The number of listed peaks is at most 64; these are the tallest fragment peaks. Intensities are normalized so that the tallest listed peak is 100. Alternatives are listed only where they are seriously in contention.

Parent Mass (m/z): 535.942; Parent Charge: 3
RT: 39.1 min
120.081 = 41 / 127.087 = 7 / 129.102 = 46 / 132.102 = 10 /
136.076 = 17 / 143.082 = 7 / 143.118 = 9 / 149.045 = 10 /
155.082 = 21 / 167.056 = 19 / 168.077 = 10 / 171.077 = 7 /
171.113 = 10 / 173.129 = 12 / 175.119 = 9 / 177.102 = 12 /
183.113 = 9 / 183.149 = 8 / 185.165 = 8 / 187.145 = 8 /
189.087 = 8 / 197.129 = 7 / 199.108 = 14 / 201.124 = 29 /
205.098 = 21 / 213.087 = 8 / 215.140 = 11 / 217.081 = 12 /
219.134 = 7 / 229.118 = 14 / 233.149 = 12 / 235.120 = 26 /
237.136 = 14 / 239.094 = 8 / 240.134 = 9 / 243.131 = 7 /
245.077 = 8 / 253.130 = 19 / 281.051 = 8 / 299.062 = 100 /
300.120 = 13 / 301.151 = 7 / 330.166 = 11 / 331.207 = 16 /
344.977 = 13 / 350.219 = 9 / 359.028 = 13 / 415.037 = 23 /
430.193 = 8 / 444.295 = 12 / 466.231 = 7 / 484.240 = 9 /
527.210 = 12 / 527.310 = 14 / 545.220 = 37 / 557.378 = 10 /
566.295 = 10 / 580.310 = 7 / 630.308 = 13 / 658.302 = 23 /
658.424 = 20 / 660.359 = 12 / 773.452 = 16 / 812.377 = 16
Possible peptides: {"KGDEDIPGLTDIVHP": "90%"}
Modifications: none
Calculated monoisotopic mass: 1604.8046 Da
Share of listed intensity explained: 18%
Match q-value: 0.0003
Measured neutral mass: 1604.804 Da
Peptide ends: one end was not made by the enzyme
Stretches of unproven order: K1-D3, P7-G8, L9-T10, D11-V13, H14-P15
Peak assignments:
235.12: y(2)-H2O
253.13: y(2)
301.15: b(3)
430.19: b(4)
527.21: b(5)-H2O
545.22: b(5)
580.31: y(5)
630.31: a(6)
658.30: b(6)
812.38: b(8)

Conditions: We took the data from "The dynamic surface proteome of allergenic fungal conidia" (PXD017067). Conditions of this sample: organism: Alternaria alternata; material: resting conidia. Digestion was done with trypsin. Run on Q Exactive.